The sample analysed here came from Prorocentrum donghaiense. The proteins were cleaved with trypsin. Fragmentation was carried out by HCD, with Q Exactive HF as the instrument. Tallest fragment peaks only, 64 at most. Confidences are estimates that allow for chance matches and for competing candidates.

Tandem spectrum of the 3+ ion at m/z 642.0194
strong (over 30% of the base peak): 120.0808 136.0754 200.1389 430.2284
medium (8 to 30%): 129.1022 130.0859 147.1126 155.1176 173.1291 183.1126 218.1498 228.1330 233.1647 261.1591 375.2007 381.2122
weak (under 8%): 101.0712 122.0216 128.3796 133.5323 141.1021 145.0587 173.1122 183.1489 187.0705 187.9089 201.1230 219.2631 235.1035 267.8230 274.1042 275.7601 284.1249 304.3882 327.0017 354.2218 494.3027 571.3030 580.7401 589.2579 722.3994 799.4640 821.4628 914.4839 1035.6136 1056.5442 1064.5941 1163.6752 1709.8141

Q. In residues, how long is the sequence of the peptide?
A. 17 amino acid residues.

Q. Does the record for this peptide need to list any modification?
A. No modification to report.

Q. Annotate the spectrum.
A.
147.1126	y1
218.1498	y2
381.2122	y3
494.3027	y4
722.3994	y6
821.4628	y7
1064.5941	y9
1163.6752	y10
228.1330	b2
375.2007	b3
129.1022	y1-H2O
130.0859	y1-NH3
201.1230	y2-NH3
200.1389	a2
145.0587	SG internal
187.0705	GE internal
233.1647	LF-CO internal
261.1591	LF internal
274.1042	SGE internal
120.0808	immonium F
136.0754	immonium Y

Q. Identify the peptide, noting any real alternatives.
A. NLFLSGEVDKVEVIYAK
Posterior probability: 99%

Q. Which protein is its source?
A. F-ATPase gamma subunit (PCOR1329_LOCUS25921, A0ABN9S2D6, Prorocentrum cordatum), residues 304 to 320; it is shared, with other genes numbering 7.

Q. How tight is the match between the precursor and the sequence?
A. We calculate m/z 642.0191, so the error is +0.5 ppm.

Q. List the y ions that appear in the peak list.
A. y1, y2, y3, y4, y6, y7, y9 and y10.

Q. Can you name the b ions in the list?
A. b2 and b3.